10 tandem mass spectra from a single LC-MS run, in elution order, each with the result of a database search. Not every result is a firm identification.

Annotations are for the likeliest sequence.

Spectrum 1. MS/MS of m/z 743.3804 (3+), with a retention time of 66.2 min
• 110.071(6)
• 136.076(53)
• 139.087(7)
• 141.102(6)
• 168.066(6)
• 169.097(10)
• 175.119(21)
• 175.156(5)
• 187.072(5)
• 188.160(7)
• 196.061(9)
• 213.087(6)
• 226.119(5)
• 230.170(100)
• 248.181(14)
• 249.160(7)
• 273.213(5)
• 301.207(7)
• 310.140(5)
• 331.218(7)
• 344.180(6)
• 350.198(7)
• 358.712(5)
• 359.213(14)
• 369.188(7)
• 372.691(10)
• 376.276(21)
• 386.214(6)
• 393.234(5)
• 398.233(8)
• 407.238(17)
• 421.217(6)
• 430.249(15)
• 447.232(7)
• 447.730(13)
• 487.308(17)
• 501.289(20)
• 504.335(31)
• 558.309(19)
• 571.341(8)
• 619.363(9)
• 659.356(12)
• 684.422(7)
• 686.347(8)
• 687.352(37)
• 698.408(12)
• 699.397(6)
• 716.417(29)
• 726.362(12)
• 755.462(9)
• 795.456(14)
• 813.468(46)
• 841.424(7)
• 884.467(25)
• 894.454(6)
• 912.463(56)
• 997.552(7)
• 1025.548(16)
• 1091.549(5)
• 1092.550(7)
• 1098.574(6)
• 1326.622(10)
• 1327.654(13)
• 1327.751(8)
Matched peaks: no assignments
Suggested sequence: unassigned

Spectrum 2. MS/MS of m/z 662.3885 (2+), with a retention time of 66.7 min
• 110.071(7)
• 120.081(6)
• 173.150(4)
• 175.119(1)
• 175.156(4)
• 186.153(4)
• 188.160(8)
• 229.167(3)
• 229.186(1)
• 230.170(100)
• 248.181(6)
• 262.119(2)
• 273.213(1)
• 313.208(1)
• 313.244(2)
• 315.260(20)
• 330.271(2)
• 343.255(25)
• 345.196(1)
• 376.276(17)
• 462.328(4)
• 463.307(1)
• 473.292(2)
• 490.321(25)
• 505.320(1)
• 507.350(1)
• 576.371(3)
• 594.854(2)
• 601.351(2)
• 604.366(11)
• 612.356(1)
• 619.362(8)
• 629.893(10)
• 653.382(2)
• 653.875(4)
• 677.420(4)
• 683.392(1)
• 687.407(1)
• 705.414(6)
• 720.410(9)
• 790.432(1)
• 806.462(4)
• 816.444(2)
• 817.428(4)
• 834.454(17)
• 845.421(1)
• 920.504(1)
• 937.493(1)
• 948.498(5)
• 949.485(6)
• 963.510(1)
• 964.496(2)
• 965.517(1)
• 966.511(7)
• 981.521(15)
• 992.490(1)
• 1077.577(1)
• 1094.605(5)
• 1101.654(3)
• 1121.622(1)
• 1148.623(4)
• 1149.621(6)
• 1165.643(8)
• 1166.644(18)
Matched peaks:
m/z 376.276: y1 +K(+229.16)
m/z 619.362: y3 +EN
m/z 720.410: y4 +T
m/z 981.521: y6 +FN
m/z 343.255: b1 +(+229.16)-L
m/z 490.321: b2 +F
m/z 604.366: b3 +N
m/z 705.414: b4 +T
m/z 834.454: b5 +E
m/z 948.498: b6 +N
m/z 473.292: y2-NH3
m/z 601.351: y3-H2O
m/z 963.510: y6-H2O
m/z 964.496: y6-NH3
m/z 687.407: b4-H2O
m/z 816.444: b5-H2O
m/z 817.428: b5-NH3
m/z 315.260: a1
m/z 462.328: a2
m/z 576.371: a3
m/z 677.420: a4
m/z 806.462: a5
m/z 920.504: a6
m/z 653.382: precursor-H2O^2
m/z 653.875: precursor-NH3^2
m/z 262.119: FN internal
m/z 120.081: immonium F
m/z 230.170: intact tag
Suggested sequence: (+229.16)-LFNTENK(+229.16)
Estimated confidence: almost certain
Bonds covered: 6 of 6; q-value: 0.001; Termini: one end was not made by the enzyme

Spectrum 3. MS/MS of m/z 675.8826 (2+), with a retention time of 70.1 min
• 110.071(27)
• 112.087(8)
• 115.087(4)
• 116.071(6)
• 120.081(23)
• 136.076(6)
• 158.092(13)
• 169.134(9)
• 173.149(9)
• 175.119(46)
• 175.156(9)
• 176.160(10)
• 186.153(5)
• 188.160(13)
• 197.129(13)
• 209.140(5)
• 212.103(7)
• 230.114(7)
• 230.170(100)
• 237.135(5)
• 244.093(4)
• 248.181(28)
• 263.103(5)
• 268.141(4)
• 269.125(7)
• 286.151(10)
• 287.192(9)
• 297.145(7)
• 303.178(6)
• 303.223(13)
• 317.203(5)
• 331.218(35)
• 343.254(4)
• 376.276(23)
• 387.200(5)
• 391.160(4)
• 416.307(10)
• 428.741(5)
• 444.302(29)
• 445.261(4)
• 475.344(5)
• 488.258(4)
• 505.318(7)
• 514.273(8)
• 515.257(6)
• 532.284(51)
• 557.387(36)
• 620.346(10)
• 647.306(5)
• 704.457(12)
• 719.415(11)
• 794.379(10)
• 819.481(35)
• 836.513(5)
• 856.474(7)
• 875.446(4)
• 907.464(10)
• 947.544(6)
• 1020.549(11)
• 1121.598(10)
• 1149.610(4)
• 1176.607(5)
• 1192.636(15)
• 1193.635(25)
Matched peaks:
m/z 175.119: y1 +R
m/z 303.178: y2 +Q
m/z 532.284: y4 +QT
m/z 647.306: y5 +D
m/z 794.379: y6 +F
m/z 907.464: y7 +L
m/z 1020.549: y8 +I
m/z 331.218: b1 +(+229.16)-T
m/z 444.302: b2 +I
m/z 557.387: b3 +L
m/z 704.457: b4 +F
m/z 819.481: b5 +D
m/z 947.544: b6 +Q
m/z 158.092: y1-NH3
m/z 286.151: y2-NH3
m/z 387.200: y3-NH3
m/z 514.273: y4-H2O
m/z 515.257: y4-NH3
m/z 303.223: a1
m/z 416.307: a2
m/z 212.103: QT-H2O internal
m/z 230.114: QT internal
m/z 244.093: DQ internal
m/z 263.103: FD internal
m/z 391.160: FDQ internal
m/z 112.087: immonium R-NH3
m/z 120.081: immonium F
m/z 230.170: intact tag
Suggested sequence: (+229.16)-TILFDQTQR
Estimated confidence: almost certain
Bonds covered: 8 of 8; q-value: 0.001; Termini: one end was not made by the enzyme

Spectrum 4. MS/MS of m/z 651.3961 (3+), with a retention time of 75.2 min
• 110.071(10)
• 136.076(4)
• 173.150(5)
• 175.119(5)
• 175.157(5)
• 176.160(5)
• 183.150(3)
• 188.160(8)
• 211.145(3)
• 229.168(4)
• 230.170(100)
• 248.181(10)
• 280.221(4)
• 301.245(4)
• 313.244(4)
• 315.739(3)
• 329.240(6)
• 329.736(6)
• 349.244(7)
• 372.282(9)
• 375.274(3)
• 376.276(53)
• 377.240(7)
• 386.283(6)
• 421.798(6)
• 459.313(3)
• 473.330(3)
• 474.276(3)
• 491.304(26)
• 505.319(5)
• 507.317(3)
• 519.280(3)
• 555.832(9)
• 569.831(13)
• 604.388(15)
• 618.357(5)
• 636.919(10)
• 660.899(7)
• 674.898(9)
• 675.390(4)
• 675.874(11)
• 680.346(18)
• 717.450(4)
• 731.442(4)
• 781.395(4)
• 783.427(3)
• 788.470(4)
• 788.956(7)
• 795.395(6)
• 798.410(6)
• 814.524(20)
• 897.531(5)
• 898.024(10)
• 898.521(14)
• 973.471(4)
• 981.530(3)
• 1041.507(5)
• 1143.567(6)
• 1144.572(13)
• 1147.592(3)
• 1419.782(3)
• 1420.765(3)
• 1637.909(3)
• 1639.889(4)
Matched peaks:
m/z 376.276: y1 +K(+229.16)
m/z 491.304: y2 +N(+0.98)
m/z 604.388: y3 +I
m/z 814.524: y5 +PI
m/z 636.919: y7^2 +TK(+229.16)
m/z 788.470: y10^2 +TSD
m/z 377.240: b1 +(+229.16)-F
m/z 680.346: b4 +TSD
m/z 781.395: b5 +T
m/z 569.831: b6^2 +K(+229.16)
m/z 618.357: b7^2 +P
m/z 674.898: b8^2 +I
m/z 731.442: b9^2 +I
m/z 788.956: b10^2 +N(+0.98)
m/z 474.276: y2-NH3
m/z 349.244: a1
m/z 230.170: intact tag
Suggested sequence: (+229.16)-FTSDTK(+229.16)PIIN(+0.98)K(+229.16)
Estimated confidence: almost certain
Bonds covered: 8 of 10; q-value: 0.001

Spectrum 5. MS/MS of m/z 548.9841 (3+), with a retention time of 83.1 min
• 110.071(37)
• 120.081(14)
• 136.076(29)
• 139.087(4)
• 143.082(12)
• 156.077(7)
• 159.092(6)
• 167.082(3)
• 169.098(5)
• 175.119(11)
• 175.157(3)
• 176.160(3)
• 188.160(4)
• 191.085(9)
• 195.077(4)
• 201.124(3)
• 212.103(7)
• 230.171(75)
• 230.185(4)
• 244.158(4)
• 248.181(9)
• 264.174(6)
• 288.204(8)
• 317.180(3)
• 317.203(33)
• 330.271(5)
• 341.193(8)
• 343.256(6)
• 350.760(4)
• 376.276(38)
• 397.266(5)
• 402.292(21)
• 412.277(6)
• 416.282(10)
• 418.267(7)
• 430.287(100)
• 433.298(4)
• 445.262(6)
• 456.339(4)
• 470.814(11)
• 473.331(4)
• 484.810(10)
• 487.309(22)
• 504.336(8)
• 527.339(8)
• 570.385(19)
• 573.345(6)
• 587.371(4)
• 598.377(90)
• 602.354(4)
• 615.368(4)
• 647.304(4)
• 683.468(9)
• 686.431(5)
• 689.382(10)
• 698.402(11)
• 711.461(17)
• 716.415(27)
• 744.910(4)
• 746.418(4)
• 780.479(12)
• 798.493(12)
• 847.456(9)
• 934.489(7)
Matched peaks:
m/z 376.276: y1 +K(+229.16)
m/z 504.336: y2 +Q
m/z 587.371: y3 +T(-18.01)
m/z 716.415: y4 +E
m/z 847.456: y5 +M
m/z 934.489: y6 +S
m/z 317.203: b1 +(+229.16)-S
m/z 430.287: b2 +I
m/z 527.339: b3 +P
m/z 598.377: b4 +A
m/z 711.461: b5 +L
m/z 798.493: b6 +S
m/z 487.309: y2-NH3
m/z 244.158: y2-NH3^2
m/z 698.402: y4-H2O
m/z 412.277: b2-H2O
m/z 780.479: b6-H2O
m/z 402.292: a2
m/z 570.385: a4
m/z 683.468: a5
m/z 169.098: PA internal
m/z 201.124: LS internal
m/z 212.103: T(-18.01)Q internal
m/z 230.171: intact tag
Suggested sequence: (+229.16)-SIPALSMET(-18.01)QK(+229.16)
Estimated confidence: more likely than not
Other possibilities: (+229.16)-SIPALSME(-18.01)TQK(+229.16), less likely

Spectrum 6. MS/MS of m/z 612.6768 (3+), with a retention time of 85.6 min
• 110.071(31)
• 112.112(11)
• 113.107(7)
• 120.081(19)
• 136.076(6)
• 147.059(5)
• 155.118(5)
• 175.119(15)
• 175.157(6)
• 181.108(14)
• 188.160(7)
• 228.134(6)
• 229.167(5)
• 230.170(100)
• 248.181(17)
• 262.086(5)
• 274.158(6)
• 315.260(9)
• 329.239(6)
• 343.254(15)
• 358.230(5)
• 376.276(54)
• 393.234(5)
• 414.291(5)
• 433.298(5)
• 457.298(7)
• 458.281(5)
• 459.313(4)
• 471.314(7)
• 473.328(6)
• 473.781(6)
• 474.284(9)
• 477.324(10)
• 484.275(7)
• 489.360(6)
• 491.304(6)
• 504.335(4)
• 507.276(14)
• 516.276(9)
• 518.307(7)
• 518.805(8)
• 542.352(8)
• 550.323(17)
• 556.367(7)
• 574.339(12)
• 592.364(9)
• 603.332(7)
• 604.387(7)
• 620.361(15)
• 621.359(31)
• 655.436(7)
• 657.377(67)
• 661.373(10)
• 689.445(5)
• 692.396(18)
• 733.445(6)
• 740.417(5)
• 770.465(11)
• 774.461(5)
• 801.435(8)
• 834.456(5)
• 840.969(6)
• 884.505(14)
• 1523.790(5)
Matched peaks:
m/z 376.276: y1 +K[+229.1629]
m/z 550.323: y2 +C[+71.0371]
m/z 621.359: y3 +A
m/z 692.396: y4 +A
m/z 343.254: b1 +[+229.1629]-I
m/z 414.291: b2 +A
m/z 471.314: b3 +G
m/z 542.352: b4 +A
m/z 657.377: b5 +D
m/z 770.465: b6 +I
m/z 884.505: b7 +N
m/z 315.260: a1
m/z 230.170: intact tag
Suggested sequence: [+229.1629]-IAGADINM[+15.9949]LAAC[+71.0371]K[+229.1629]
Estimated confidence: highly likely

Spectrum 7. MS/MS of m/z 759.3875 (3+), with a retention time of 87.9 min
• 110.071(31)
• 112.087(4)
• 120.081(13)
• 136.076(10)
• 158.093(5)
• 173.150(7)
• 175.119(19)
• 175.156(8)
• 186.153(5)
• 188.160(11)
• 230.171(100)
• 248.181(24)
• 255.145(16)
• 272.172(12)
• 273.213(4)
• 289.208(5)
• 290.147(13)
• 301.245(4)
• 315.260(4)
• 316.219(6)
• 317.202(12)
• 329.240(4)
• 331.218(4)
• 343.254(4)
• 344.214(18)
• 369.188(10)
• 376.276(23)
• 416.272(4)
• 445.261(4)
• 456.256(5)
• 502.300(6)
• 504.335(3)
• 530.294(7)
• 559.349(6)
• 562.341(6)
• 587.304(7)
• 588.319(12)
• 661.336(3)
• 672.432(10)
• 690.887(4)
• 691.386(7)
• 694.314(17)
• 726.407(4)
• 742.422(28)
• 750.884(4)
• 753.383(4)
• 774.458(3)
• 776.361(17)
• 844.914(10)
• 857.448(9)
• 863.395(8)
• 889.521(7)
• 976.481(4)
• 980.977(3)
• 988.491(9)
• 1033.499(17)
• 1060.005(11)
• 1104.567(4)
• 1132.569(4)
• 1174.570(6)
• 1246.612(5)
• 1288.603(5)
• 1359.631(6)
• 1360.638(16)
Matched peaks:
m/z 376.276: y1 +K(+229.16)
m/z 562.341: y3 +GE
m/z 691.386: y4 +E
m/z 889.521: y6 +VV
m/z 445.261: y6^2
m/z 587.304: y8^2 +FD(+21.98)
m/z 844.914: y13^2
m/z 317.202: b1 +(+229.16)-S
m/z 416.272: b2 +V
m/z 588.319: b4 +GD
m/z 289.208: a1
m/z 753.383: precursor-H2O^3
m/z 120.081: immonium F
m/z 230.171: intact tag
Suggested sequence: (+229.16)-SVGDGETVEFDVVEGEK(+229.16), carrying a sodium ion in place of a proton (+21.982 Da) at an undetermined site
Estimated confidence: highly likely

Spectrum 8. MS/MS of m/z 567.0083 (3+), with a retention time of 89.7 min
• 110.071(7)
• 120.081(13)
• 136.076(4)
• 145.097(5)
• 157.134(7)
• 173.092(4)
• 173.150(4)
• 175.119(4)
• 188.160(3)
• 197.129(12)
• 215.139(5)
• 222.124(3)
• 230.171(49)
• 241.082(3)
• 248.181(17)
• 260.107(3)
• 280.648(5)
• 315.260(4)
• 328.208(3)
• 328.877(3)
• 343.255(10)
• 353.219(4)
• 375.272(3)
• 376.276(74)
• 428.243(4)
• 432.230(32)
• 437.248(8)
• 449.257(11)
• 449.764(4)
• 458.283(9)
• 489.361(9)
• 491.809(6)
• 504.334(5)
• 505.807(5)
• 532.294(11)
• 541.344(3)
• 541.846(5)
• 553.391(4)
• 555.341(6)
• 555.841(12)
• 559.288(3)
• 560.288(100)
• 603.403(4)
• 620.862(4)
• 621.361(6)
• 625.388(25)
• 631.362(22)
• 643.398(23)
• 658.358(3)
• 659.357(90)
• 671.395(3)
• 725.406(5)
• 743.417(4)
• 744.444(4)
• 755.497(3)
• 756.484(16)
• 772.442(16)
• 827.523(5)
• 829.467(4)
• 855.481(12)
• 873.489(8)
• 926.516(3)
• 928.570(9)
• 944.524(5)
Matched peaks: no assignments
Suggested sequence: unassigned

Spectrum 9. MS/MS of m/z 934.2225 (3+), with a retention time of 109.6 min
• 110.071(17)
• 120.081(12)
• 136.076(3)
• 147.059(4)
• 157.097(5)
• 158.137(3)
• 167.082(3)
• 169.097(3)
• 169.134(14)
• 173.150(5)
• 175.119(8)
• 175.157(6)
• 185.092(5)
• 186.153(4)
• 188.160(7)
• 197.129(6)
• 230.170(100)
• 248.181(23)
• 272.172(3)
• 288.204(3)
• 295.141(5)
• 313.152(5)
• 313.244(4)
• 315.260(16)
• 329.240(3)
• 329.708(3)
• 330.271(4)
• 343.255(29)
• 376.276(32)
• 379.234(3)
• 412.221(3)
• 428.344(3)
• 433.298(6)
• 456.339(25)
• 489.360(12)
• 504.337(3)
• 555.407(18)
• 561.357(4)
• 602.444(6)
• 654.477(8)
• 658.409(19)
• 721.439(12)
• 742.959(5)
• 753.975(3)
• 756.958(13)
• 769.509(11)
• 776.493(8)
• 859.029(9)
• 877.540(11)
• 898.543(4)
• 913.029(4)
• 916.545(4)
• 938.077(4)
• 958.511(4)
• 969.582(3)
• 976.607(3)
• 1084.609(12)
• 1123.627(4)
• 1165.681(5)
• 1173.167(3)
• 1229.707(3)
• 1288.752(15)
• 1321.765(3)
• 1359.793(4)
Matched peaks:
m/z 376.276: y1 +K[+229.1629]
m/z 489.360: y2 +L
m/z 602.444: y3 +I
m/z 776.493: y4 +C[+71.0371]
m/z 877.540: y5 +T
m/z 976.607: y6 +V
m/z 1288.752: y9 +PTN
m/z 1359.793: y10 +A
m/z 859.029: y11^2 +K[+229.1629]
m/z 916.545: y12^2 +D
m/z 1123.627: y16^2
m/z 1173.167: y17^2 +V
m/z 1229.707: y18^2 +L
m/z 343.255: b1 +[+229.1629]-I
m/z 456.339: b2 +L
m/z 555.407: b3 +V
m/z 654.477: b4 +V
m/z 769.509: b5 +D
m/z 898.543: b6 +E
m/z 969.582: b7 +A
m/z 1084.609: b8 +D
m/z 721.439: b9^2 +K[+229.1629]
m/z 756.958: b10^2 +A
m/z 913.029: b13^2 +PTN
m/z 315.260: a1
m/z 428.344: a2
m/z 169.097: AP internal
m/z 295.141: PTN-H2O internal
m/z 313.152: PTN internal
m/z 412.221: PTNV internal
m/z 230.170: intact tag
Suggested sequence: [+229.1629]-ILVVDEADK[+229.1629]APTNVTC[+71.0371]ILK[+229.1629]
Estimated confidence: highly likely

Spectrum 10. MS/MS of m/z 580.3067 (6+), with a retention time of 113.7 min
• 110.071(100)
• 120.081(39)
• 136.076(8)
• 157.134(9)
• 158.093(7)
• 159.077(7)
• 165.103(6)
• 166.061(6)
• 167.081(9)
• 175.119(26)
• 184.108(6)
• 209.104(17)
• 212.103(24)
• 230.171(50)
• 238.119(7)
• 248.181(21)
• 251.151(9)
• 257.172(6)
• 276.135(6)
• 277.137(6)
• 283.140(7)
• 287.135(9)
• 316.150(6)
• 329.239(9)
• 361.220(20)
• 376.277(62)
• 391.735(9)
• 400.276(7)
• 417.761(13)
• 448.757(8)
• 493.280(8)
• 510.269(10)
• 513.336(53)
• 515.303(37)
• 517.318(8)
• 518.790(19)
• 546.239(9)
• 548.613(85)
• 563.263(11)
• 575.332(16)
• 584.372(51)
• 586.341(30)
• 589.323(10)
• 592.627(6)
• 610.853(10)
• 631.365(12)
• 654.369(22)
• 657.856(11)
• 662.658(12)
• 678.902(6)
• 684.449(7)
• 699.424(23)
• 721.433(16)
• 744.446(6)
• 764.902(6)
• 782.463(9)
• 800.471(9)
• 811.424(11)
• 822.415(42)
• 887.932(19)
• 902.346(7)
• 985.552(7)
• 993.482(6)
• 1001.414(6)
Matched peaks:
m/z 376.277: y1 +K(+229.16)
m/z 513.336: y2 +H
m/z 257.172: y2^2
m/z 584.372: y3 +A
m/z 721.433: y4 +H
m/z 361.220: y4^2
m/z 417.761: y5^2 +L
m/z 518.790: y7^2 +SD
m/z 575.332: y8^2 +L
m/z 610.853: y9^2 +A
m/z 654.369: y10^2 +S
m/z 329.239: b1 +(+229.16)-V
m/z 400.276: b2 +A
m/z 515.303: b3 +D
m/z 586.341: b4 +A
m/z 699.424: b5 +L
m/z 800.471: b6 +T
m/z 985.552: b8 +NA
m/z 764.902: b13^2
m/z 822.415: b14^2 +D
m/z 887.932: b15^2 +M
m/z 993.482: b17^2 +PN
m/z 782.463: b6-H2O
m/z 159.077: SA internal
m/z 184.108: PN-CO internal
m/z 209.104: AH internal
m/z 212.103: PN internal
m/z 251.151: LH internal
m/z 283.140: PNA internal
m/z 287.135: TNA internal
m/z 316.150: LSD internal
m/z 110.071: immonium H
m/z 230.171: intact tag
Suggested sequence: (+229.16)-VADALTNAVAHVDDMPNALSALSDLHAHK(+229.16), carrying a sodium ion in place of a proton (+21.982 Da) at an undetermined site
Estimated confidence: highly likely

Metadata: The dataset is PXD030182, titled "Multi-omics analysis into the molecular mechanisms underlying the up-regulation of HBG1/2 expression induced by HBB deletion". Derived from Homo sapiens. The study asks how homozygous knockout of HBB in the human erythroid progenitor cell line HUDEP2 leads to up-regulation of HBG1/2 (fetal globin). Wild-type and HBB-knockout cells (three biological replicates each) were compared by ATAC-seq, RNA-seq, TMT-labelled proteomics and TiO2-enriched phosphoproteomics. Experimental condition: strain: HUDEP2; material: cells; mixed conditions: wild type and HBB knockout. Digest: trypsin. Tandem mass spectra were obtained on LTQ Orbitrap by means of HCD fragmentation.